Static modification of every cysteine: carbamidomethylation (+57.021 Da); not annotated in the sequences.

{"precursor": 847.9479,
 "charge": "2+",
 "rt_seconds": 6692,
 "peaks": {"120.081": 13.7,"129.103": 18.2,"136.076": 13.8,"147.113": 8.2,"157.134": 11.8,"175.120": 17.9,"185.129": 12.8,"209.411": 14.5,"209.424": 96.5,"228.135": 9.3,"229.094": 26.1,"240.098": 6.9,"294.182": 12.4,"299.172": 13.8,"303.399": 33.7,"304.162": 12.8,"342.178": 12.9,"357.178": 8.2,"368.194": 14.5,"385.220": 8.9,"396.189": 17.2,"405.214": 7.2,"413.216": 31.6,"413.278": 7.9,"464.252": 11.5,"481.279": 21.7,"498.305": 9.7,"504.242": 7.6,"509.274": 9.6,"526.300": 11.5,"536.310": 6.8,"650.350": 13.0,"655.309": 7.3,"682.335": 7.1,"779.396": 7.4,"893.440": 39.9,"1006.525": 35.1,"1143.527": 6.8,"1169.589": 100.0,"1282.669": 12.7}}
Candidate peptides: {"LANNIYINENLEFK": 0.99}
Intensity explained: 64% | Bonds covered: 11 of 13 | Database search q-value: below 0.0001 | Source protein: Serpin, putative (Spn43Ab, Q9U5W8) | Position in protein: 108-121 | Species: Drosophila melanogaster | Precursor neutral mass: 1693.881 Da | Order not fixed by the main ion series: L1-A2, L11-E12
Peak identities:
ion	m/z
y1	147.11
y2	294.18
y4	536.31
y5	650.35
y6	779.40
y7	893.44
y8	1006.53
y9	1169.59
y10	1282.67
b2	185.13
b3	299.17
b4	413.22
b5	526.30
y1-H2O	129.10
y3-H2O	405.21
b4-NH3	396.19
b5-NH3	509.27
a2	157.13
a4	385.22
a5	498.31
int. NI	228.14
int. NN	229.09
int. NNI	342.18
int. INE	357.18
Imm-F	120.08
Imm-Y	136.08

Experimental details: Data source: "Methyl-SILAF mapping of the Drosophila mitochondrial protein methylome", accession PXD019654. Sample species: Drosophila melanogaster. The study maps mitochondrial protein methylation in Drosophila larvae using stable isotope labelling of amino acids in flies (methyl-SILAF) on holidic food. These runs appear to test whether folate species contribute methyl groups to proteins: larvae were fed heavy-labelled serine and total lysates were compared with a background run. The digest was prepared with trypsin. Peptide fragmentation: HCD.